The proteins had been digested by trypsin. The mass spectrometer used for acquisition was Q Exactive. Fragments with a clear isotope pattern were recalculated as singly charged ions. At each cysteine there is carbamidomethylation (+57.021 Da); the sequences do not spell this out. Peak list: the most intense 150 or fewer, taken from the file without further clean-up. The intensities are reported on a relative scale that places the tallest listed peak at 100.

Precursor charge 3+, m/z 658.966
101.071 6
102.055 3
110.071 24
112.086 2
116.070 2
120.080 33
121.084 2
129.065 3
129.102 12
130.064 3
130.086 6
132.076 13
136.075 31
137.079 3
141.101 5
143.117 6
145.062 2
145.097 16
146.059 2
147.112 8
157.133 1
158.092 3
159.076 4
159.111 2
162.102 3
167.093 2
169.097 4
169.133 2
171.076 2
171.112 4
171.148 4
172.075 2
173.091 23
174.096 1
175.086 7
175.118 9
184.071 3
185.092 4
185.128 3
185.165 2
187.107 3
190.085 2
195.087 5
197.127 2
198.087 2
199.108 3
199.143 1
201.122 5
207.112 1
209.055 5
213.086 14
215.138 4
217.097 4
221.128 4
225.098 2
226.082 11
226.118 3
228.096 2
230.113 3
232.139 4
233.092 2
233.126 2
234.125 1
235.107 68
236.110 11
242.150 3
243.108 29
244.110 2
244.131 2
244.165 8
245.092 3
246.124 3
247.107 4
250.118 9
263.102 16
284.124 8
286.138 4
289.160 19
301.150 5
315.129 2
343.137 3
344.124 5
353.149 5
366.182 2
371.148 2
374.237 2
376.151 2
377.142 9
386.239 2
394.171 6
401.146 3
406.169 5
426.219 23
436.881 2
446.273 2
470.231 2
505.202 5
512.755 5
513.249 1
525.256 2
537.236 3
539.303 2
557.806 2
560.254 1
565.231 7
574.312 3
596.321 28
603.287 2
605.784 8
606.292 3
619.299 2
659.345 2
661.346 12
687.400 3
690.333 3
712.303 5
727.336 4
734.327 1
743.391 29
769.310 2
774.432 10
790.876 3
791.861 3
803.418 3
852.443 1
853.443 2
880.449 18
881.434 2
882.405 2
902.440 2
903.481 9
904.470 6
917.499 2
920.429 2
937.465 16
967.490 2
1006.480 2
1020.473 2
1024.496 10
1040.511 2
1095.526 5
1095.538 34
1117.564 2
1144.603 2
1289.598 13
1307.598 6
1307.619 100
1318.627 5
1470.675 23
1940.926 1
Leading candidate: DFNQYPDASGHFGIHGGR
Match confidence: 99%
Modifications: none
Calculated monoisotopic mass: 1973.8769 Da
Intensity explained: 63%
Measured neutral mass: 1973.876 Da
Peak annotations: 101.071 [Q immonium], 110.071 [H immonium], 112.086 [R-NH3 immonium], 120.080 [F immonium], 121.084 [F immonium isotope], 136.075 [Y immonium], 137.079 [Y immonium isotope], 143.117 [int GI-CO], 145.062 [int SG], 158.092 [y1-NH3], 159.076 [int AS], 167.093 [int GH-CO], 171.112 [int GI], 175.118 [y1], 185.092 [int PD-CO], 195.087 [int GH], 213.086 [int PD], 232.139 [y2], 235.107 [a2], 236.110 [a2 isotope], 243.108 [int NQ], 244.110 [int NQ isotope], 245.092 [b2-H2O], 263.102 [b2], 284.124 [int PDA], 289.160 [y3], 376.151 [int YPD], 377.142 [b3], 406.169 [int NQY], 426.219 [y4], 505.202 [b4], 512.755 [y10^2+], 539.303 [y5], 565.231 [int PDASGH], 596.321 [y6], 605.784 [y12^2+], 606.292 [y12^2+ isotope], 727.336 [y14-NH3^2+], 743.391 [y7], 790.876 [y15-H2O^2+], 880.449 [y8], 937.465 [y9], 1006.480 [y10-H2O], 1024.496 [y10], 1095.538 [y11], 1289.598 [y13-H2O], 1307.619 [y13], 1470.675 [y14]